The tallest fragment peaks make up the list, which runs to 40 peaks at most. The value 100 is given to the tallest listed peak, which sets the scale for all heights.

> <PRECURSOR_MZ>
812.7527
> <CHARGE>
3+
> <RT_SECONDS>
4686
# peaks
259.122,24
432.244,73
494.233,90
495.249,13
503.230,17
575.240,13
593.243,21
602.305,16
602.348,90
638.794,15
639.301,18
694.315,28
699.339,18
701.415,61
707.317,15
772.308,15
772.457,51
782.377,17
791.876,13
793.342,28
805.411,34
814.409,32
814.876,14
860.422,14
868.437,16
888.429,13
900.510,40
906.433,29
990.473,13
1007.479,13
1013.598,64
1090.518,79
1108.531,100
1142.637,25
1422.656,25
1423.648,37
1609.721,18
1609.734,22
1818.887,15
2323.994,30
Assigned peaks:
y4	432.24
y6	602.35
y7	701.42
y8	772.46
y9	900.51
y10	1013.60
y11	1142.64
b5	494.23
b8	793.34
b9	906.43
b10	1007.48
b11	1108.53
b13	1423.65
b9-H2O	888.43
b11-H2O	1090.52
b12-H2O^2	638.79
b12-H2O^2 13C	639.30
Suggested sequence: HDAVAPDSITTWEIQAVGISPTK [0.99]
Modifications: none; Precursor mass error: +1.2 ppm; Cleavages seen: 12 of 22; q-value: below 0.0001; Order taken from the database: H1-A5, P6-S8, G18-I19, S20-K23

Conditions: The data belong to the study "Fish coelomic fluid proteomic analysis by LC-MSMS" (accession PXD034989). The study characterises the proteome of rainbow trout coelomic fluid and looks for proteins that explain why salmonid eggs stay viable after ovulation. Coelomic fluid from three salmonid species was compared with ovarian fluid from non-salmonid fishes. Rainbow trout coelomic fluid was also fractionated by gel filtration and anion exchange, and the fractions that preserved egg viability were analysed. enzyme=trypsin. These spectra were measured on timsTOF Pro.